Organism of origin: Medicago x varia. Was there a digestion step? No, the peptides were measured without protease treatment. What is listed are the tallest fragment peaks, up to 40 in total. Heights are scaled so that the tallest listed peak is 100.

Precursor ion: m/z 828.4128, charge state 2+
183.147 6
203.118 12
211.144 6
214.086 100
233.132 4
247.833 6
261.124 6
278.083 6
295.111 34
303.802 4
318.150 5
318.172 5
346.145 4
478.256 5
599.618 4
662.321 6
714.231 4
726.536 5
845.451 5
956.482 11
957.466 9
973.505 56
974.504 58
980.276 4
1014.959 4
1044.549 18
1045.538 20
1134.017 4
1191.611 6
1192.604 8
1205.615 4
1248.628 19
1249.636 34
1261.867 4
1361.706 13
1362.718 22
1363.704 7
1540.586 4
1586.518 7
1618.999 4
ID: FM[Oxidation]LGFAPLTSRGSQQ (90%)
Mass error: -1.6 ppm
Explained intensity: 48%
Backbone bonds with an ion: 6 of 14
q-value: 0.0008
Neutral mass: 1654.811 Da
Matched peaks:
b2+ 295.111
internal M[Oxidation]LG 318.150
y9-H2O++ 478.256
y6+ 662.321
y9-NH3+ 956.482
y9+ 973.505
y9+ isotope 974.504
y10+ 1044.549
y11+ 1191.611
y11+ isotope 1192.604
y12+ 1248.628
y13+ 1361.706
y13+ isotope 1362.718